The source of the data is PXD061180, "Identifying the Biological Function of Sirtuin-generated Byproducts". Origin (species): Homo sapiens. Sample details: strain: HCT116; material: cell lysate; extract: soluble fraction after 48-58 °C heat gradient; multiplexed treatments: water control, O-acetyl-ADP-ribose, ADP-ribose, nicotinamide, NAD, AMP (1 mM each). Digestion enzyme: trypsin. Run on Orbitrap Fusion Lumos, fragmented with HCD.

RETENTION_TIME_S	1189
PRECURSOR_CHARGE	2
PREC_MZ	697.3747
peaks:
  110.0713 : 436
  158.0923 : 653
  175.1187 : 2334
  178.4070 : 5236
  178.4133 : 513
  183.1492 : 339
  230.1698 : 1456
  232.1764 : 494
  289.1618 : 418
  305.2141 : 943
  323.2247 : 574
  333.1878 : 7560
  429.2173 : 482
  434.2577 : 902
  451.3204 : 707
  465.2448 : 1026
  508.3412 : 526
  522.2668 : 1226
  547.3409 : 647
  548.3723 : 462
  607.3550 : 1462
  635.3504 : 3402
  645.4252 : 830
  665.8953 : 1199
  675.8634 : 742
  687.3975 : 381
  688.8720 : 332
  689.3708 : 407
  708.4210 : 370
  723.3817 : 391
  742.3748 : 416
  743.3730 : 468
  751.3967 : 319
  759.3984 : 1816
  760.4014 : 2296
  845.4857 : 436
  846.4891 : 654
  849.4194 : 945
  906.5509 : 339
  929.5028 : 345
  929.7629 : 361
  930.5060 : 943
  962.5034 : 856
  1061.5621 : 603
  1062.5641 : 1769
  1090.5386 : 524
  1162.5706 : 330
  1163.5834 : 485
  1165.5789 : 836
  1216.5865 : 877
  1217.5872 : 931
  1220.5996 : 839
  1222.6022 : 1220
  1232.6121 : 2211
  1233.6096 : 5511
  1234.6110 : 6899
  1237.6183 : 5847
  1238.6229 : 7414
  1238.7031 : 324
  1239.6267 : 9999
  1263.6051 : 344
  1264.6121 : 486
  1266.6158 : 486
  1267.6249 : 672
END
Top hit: (tmtpro)-C(cam)GIPITDTGR (0.99)
Modified residues: a TMTpro tag on the N-terminus and carbamidomethylation on C1
Formula: C52[13C]7H101N15[15N]2O19S
Monoisotopic mass: 1392.7356 Da
Error: -0.5 ppm
Share of listed intensity explained: 23%
Species: Homo sapiens
Measured neutral mass: 1392.735 Da
Order not fixed by the main ion series: P4-I5, T6-D7, T8-G9
Interpreted peaks: 175.1187 y(1); 333.1878 y(3); 759.3984 y(7); 929.5028 y(9); 465.2448 b(1); 522.2668 b(2); 635.3504 b(3); 845.4857 b(5); 1061.5621 b(7); 158.0923 y(1)-NH3; 742.3748 y(7)-NH3; 607.3550 a(3); 305.2141 intact tag